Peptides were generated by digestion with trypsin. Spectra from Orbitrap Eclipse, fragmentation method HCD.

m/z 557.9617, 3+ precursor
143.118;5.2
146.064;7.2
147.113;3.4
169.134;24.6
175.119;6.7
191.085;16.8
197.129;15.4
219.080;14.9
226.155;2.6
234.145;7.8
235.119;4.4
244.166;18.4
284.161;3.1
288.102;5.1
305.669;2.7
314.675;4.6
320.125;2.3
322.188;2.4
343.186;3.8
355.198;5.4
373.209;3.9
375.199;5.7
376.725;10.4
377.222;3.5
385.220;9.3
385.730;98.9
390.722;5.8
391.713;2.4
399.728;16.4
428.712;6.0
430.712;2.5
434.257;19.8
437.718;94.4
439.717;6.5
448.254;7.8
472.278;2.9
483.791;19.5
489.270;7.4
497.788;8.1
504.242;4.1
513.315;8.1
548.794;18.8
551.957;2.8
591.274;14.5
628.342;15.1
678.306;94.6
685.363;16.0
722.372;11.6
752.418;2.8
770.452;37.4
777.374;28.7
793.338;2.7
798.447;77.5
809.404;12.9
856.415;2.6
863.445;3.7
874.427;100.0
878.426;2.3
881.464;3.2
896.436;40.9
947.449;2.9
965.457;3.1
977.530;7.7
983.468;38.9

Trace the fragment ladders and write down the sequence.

Precursor neutral mass is 1670.863 Da (m/z 557.9617, charge state 3+).

The y ladder begins at 19.018 (water plus a proton) and is read from the C-terminus:
y1 175.119: +156.101 = R
y3 375.199: +200.080 = a gap consistent with A + E
y4 504.242: +129.043 = E
y5 591.274: +87.032 = S
y6 678.306: +87.032 = S
y7 777.374: +99.068 = V
y8 874.427: +97.053 = P
Intact peptide (MH+) less the final y ion: 797.44 = residues left unassigned

b ladder from the N-terminus, baseline proton = 1.007:
b(n) 385.220: +384.213 = residues left unassigned
b(n) 513.315: +128.095 = K
b(n) 628.342: +115.027 = D
b(n) 685.363: +57.021 = G
b(n) 798.447: +113.084 = L/I

What the steps support is [gap 384.213]KDGLPVSSE[gap 200.080]R; they leave the rest open. Read L as L or I.

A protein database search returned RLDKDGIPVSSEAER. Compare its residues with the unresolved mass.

RLD accounts for the 384.213 gap (calc. 384.212).
AE accounts for the 200.080 gap (calc. 200.080).
Whole peptide: calculated 1670.859 Da, measured 1670.863.

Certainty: high, 99%
Assigned peaks: internal PV-CO 169.134, y1 175.119, internal PV 197.129, internal PVS 284.161, b5-H2O^2 305.669, b5^2 314.675, b6^2 343.186, y3 375.199, b3 385.220, b7-H2O^2 390.722, b7^2 399.728, y8-H2O^2 428.712, y8^2 437.718, b8^2 448.254, b9-NH3^2 489.270, b9^2 497.788, y4 504.242, b4 513.315, p-H2O^3 551.957, y5 591.274, b5 628.342, y6 678.306, b6 685.363, a7 770.452, y7 777.374, b7 798.447, y8-H2O 856.415, y8 874.427
Probably mixed in: MSSSYSVEPK (2+), giving y1 147.113, b2 219.080, y2 244.166, y3 373.209, y4 472.278, y6 722.372, y7 809.404, y8 896.436, y9 983.468